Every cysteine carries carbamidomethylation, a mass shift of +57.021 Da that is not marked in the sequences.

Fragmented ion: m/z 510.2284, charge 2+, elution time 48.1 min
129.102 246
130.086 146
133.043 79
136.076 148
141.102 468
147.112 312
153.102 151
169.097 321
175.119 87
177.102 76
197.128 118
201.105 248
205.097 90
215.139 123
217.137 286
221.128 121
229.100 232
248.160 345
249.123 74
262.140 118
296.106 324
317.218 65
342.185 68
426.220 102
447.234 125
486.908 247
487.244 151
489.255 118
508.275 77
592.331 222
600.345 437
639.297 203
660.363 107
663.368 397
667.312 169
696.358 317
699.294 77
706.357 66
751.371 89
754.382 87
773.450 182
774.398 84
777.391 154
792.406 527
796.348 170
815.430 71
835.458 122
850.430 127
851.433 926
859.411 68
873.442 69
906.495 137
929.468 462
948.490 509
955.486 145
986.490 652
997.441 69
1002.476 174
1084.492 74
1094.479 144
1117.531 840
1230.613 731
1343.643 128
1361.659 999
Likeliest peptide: CYSTFVDK (fairly high)
Cleavages seen: 5 of 7 | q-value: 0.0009 | Protein match: Chitin-binding type-2 domain-containing protein (g.20969, A0A1B6FXY7) | Residues: 194-201 | Order not shown by the fragments: S3-T4, F5-V6
Annotated peaks:
129.102 246 y1-H2O
130.086 146 y1-NH3
133.043 79 a1
136.076 148 Imm-Y
141.102 468 unassigned
147.112 312 y1
153.102 151 unassigned
169.097 321 unassigned
175.119 87 unassigned
177.102 76 unassigned
197.128 118 unassigned
201.105 248 unassigned
205.097 90 unassigned
215.139 123 unassigned
217.137 286 unassigned
221.128 121 unassigned
229.100 232 unassigned
248.160 345 unassigned
249.123 74 unassigned
262.140 118 y2
296.106 324 a2
317.218 65 unassigned
342.185 68 unassigned
426.220 102 unassigned
447.234 125 unassigned
486.908 247 unassigned
487.244 151 unassigned
489.255 118 unassigned
508.275 77 y4
592.331 222 unassigned
600.345 437 unassigned
639.297 203 unassigned
660.363 107 unassigned
663.368 397 unassigned
667.312 169 unassigned
696.358 317 y6
699.294 77 unassigned
706.357 66 unassigned
751.371 89 unassigned
754.382 87 unassigned
773.450 182 unassigned
774.398 84 unassigned
777.391 154 unassigned
792.406 527 unassigned
796.348 170 unassigned
815.430 71 unassigned
835.458 122 unassigned
850.430 127 unassigned
851.433 926 unassigned
859.411 68 y7
873.442 69 unassigned
906.495 137 unassigned
929.468 462 unassigned
948.490 509 unassigned
955.486 145 unassigned
986.490 652 unassigned
997.441 69 unassigned
1002.476 174 unassigned
1084.492 74 unassigned
1094.479 144 unassigned
1117.531 840 unassigned
1230.613 731 unassigned
1343.643 128 unassigned
1361.659 999 unassigned
Likely interfering peptide: APMIMGHEASGTVTK, charge 3, m/z 510.59; its peaks: 169.097 -> b2; 248.160 -> y2; 592.331 -> y6; 663.368 -> y7; 792.406 -> y8; 929.468 -> y9; 986.490 -> y10; 1117.531 -> y11; 1230.613 -> y12; 1361.659 -> y13

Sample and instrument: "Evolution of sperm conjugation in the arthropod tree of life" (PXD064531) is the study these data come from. The study traces how sperm conjugation evolved across arthropods and uses comparative proteomics of spermatostyles (sperm conjugate structures) from true bugs to test for molecular convergence with beetles. Spermatostyles pooled from several males were prepared in two replicate samples per species, each split into four gel slices. The proteins were cleaved with trypsin. The spectra were recorded on Orbitrap Fusion Lumos.